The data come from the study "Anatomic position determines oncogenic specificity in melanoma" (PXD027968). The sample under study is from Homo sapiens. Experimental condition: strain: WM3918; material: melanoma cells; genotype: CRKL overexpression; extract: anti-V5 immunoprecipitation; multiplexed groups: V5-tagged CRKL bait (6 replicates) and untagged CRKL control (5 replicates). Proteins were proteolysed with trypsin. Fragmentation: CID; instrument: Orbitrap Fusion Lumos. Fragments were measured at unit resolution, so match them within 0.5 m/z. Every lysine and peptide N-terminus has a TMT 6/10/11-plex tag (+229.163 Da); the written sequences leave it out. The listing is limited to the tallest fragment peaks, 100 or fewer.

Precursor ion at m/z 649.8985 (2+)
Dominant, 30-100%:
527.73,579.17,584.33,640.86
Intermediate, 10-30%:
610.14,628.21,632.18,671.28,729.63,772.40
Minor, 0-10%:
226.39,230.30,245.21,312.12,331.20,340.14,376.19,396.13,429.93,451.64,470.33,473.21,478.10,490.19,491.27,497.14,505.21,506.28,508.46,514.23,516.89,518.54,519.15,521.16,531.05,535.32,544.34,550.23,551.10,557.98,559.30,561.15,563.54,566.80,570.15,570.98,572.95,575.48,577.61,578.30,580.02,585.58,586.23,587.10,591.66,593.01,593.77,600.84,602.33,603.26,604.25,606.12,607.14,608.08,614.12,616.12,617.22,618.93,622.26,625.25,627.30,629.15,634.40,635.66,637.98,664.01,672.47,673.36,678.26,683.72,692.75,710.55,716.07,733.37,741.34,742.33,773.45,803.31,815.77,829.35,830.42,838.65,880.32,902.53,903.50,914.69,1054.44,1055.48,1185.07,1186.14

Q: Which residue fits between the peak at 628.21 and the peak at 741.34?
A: Measured gap 113.13 versus residue mass 113.08: a match to leucine or isoleucine (L/I).

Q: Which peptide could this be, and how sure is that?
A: SLGALTGPQLL (prob. 98%)

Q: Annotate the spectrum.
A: p-H2O^2+ at 640.86 | y6 at 628.21 | b5 at 671.28 | b6 at 772.40 | y6-H2O at 610.14 | b7 at 829.35 | y6 13C at 629.15 | b5 13C at 672.47 | b9 at 1054.44 | y7 at 741.34 | b9 13C at 1055.48 | b7 13C at 830.42 | b6 13C at 773.45

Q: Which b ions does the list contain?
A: b5, b6, b7 and b9.

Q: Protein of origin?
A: Nucleolar protein 9 (NOP9, Q86U38), residues 505 to 515.

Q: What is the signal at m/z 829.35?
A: m/z 829.35 = b7; the first 7 residues (SLGALTG), charge 1+.

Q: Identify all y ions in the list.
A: y6 and y7.